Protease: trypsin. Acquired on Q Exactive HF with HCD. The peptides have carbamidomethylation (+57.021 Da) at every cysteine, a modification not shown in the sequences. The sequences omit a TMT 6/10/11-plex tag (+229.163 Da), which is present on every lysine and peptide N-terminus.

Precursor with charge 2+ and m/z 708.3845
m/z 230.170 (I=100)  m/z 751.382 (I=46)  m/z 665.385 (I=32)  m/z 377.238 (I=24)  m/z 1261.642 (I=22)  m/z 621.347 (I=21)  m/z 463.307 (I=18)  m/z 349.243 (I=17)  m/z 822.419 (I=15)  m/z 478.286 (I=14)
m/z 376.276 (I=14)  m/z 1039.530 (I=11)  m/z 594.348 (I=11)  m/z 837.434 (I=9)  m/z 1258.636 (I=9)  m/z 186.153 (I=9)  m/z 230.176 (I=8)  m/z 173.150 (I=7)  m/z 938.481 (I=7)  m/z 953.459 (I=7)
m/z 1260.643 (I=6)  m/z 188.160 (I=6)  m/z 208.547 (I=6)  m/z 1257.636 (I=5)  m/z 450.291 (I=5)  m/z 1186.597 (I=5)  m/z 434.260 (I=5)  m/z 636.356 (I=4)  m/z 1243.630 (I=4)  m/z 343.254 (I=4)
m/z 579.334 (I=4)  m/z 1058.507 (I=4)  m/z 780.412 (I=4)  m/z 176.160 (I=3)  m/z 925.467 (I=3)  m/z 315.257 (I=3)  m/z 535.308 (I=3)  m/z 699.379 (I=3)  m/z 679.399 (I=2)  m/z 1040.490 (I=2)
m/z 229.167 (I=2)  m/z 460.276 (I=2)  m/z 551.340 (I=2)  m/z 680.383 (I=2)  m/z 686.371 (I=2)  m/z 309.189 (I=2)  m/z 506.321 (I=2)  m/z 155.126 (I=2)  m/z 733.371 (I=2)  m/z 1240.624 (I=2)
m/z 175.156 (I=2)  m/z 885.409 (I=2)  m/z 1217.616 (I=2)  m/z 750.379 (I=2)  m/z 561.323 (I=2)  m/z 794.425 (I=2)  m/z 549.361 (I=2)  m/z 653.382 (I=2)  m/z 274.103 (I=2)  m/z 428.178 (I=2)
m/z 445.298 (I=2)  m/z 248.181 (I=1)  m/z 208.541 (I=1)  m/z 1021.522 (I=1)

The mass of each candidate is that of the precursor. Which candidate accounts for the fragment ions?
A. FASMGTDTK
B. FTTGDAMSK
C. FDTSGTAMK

Best fit: B
Number of matched b and y ions: 5 for A, 16 for B and 5 for C.

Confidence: 99%
Fragment annotation: cleaved tag (230.170), TGD internal (274.103), a1+ (349.243), y1+ (376.276), b1+ (377.238), y2-H2O+ (445.298), a2+ (450.291), b2-H2O+ (460.276), y2+ (463.307), b2+ (478.286), a3+ (551.340), b3-H2O+ (561.323), b3+ (579.334), y3+ (594.348), b4+ (636.356), y4+ (665.385), precursor-H2O++ (699.379), b5-H2O+ (733.371), b5+ (751.382), y5+ (780.412), a6+ (794.425), b6+ (822.419), y6+ (837.434), a7+ (925.467), y7+ (938.481), b7+ (953.459), y8-H2O+ (1021.522), y8+ (1039.530), b8+ (1040.490)